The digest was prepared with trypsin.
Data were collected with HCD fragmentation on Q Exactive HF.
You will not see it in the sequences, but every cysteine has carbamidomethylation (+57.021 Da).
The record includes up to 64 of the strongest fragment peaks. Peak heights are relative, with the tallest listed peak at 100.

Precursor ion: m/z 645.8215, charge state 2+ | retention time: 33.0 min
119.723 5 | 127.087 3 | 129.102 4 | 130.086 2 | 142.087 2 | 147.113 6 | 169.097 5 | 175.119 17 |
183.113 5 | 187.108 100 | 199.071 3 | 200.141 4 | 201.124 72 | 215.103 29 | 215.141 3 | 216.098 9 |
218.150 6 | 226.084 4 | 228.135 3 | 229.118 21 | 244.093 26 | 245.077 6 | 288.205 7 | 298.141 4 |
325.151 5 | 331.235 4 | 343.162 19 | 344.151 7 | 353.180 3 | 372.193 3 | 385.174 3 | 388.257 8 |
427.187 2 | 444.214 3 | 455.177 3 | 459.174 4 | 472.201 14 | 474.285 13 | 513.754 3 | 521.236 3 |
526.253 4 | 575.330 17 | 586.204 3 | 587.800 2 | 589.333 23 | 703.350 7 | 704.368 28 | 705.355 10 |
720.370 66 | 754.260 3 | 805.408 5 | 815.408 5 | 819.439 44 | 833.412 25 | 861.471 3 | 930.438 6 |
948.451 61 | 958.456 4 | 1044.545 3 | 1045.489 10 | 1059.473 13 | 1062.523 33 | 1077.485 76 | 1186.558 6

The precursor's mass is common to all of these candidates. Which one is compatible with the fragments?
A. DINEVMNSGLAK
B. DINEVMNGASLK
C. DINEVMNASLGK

A, which is DINEVMNSGLAK.

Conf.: 0.99
Peaks accounted for:
129.102 y1-H2O
130.086 y1-NH3
147.113 y1
200.141 y2-H2O
201.124 a2
218.150 y2
229.118 b2
325.151 b3-H2O
331.235 y3
343.162 b3
388.257 y4
455.177 b4-NH3
472.201 b4
589.333 y6
703.350 y7-NH3
720.370 y7
819.439 y8
1045.489 y10-NH3
1062.523 y10
Likely also present: DVEDEETWIR/2 at m/z 646.29, with y1 175.119, b2 215.103, y2 288.205, b4 459.174, y3 474.285, y4 575.330, y6 833.412, y8 1077.485